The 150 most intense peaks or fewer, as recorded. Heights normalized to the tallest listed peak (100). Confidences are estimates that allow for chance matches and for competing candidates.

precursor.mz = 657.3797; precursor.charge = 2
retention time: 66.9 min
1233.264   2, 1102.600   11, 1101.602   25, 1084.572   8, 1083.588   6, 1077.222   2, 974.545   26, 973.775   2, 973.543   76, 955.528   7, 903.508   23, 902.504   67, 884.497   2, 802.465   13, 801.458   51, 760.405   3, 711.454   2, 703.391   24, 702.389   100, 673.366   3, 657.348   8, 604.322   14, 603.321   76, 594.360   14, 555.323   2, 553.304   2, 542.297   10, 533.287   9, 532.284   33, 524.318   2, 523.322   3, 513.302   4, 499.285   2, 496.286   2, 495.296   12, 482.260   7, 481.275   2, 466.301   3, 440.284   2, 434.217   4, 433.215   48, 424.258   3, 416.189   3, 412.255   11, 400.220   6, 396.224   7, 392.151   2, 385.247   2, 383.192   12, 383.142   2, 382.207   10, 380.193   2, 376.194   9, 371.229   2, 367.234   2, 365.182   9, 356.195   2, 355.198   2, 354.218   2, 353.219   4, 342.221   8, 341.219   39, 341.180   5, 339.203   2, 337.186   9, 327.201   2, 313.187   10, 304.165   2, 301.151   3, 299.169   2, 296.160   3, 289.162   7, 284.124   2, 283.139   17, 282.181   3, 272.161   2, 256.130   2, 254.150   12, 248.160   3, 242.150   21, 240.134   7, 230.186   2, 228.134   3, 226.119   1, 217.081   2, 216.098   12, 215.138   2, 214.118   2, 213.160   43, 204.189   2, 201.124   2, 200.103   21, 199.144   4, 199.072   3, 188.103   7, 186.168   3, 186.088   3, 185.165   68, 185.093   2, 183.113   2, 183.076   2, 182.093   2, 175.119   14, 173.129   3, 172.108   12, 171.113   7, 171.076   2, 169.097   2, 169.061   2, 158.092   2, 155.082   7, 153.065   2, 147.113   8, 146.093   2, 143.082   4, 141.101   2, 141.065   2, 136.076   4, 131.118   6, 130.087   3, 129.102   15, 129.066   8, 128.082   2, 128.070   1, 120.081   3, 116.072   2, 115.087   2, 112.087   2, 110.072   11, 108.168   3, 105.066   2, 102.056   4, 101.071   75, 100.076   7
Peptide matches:
1) VLQATVVAVGSGGR: firm
Mods: none
Theoretical neutral mass: 1312.7463 Da
Error: -1.1 ppm
Bond coverage: 11 of 13
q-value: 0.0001
Observed mass: 1312.745 Da
Annotation: 175.119: y1; 289.162: y3; 376.194: y4; 433.215: y5; 532.284: y6; 603.321: y7; 702.389: y8; 801.458: y9; 902.504: y10; 973.543: y11; 1101.602: y12; 213.160: b2; 341.219: b3; 412.255: b4; 513.302: b5; 158.092: y1-NH3; 416.189: y5-NH3; 884.497: y10-H2O; 955.528: y11-H2O; 1083.588: y12-H2O; 1084.572: y12-NH3; 542.297: y12-H2O++; 495.296: b5-H2O; 594.360: b6-H2O; 185.165: a2; 171.113: internal VA; 172.108: internal QA-CO; 173.129: internal TV-CO; 183.113: internal TV-H2O; 199.144: internal VV; 200.103: internal QA; 201.124: internal TV; 228.134: internal AVG; 242.150: internal LQ; 254.150: internal ATV-H2O; 272.161: internal ATV; 283.139: internal QAT-H2O; 301.151: internal QAT; 313.187: internal LQA; 327.201: internal VAVG; 371.229: internal ATVV; 400.220: internal QATV; 101.071: Q immonium; 112.087: R-NH3 immonium; 186.168: a2 M+1; 342.221: b3 M+1; 434.217: y5 M+1; 533.287: y6 M+1; 604.322: y7 M+1; 703.391: y8 M+1; 802.465: y9 M+1; 903.508: y10 M+1; 974.545: y11 M+1; 1102.600: y12 M+1

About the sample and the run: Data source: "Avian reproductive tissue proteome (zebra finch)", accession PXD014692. The sample is from Taeniopygia guttata. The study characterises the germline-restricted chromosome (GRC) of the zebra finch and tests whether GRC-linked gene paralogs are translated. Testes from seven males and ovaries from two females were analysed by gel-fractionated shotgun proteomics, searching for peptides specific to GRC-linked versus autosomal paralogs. Sample details: run type: fraction series; extract: RIPA buffer protein extract, SDS-PAGE in-gel tryptic digest. The digestion used trypsin. Recorded with HCD fragmentation (instrument: Q Exactive).